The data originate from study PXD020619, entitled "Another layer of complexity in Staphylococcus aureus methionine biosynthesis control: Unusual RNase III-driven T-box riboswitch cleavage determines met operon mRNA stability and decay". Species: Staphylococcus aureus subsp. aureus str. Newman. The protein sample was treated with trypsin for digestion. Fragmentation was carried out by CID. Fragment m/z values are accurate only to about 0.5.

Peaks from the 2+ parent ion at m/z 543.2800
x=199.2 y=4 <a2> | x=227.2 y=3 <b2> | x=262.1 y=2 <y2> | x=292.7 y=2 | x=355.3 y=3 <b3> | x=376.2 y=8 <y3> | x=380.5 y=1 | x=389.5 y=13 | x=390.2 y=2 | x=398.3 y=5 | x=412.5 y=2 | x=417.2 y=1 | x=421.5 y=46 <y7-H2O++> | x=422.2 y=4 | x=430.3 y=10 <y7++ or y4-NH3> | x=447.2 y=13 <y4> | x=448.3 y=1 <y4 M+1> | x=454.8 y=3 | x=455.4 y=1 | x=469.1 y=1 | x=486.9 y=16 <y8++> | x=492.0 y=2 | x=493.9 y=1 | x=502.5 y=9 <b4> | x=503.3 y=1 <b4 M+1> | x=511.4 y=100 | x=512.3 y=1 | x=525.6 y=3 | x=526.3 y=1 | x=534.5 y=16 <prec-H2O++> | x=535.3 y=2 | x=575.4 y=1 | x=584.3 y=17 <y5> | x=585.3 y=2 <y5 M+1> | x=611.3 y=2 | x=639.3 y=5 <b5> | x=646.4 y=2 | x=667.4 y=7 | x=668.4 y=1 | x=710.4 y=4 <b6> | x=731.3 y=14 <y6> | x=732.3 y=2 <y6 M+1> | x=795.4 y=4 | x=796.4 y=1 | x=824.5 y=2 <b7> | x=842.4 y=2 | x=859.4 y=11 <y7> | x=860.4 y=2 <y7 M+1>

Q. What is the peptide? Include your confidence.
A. LLQM(ox)HANSR
Posterior probability: 99%
Other candidates: n/a